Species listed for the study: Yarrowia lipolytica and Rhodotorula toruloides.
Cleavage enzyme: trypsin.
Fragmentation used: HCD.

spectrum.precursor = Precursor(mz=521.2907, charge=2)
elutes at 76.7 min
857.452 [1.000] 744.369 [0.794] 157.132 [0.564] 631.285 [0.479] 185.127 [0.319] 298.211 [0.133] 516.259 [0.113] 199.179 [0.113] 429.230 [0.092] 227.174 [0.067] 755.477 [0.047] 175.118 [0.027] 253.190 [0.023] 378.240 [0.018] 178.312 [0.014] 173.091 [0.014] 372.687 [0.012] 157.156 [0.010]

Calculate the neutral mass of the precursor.
A neutral mass of 1040.567 Da follows from (m/z − 1.00728) × 2.

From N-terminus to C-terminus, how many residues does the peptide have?
It has 8 residues.

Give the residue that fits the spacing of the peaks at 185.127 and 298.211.
Gap 113.084: leucine or isoleucine (L/I), residue mass 113.084.

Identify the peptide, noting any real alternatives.
AIILDC(nem)LR
Confidence: 0.99

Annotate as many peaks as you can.
857.452 is y6 | 744.369 is y5 | 157.132 is a2 | 631.285 is y4 | 185.127 is b2 | 298.211 is b3 | 516.259 is y3 | 199.179 is internal II-CO | 429.230 is y6 2+ | 227.174 is internal II | 175.118 is y1 | 372.687 is y5 2+

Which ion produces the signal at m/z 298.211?
The annotation at m/z 298.211 is b3, which stands for the first 3 residues (AII), charge 1+.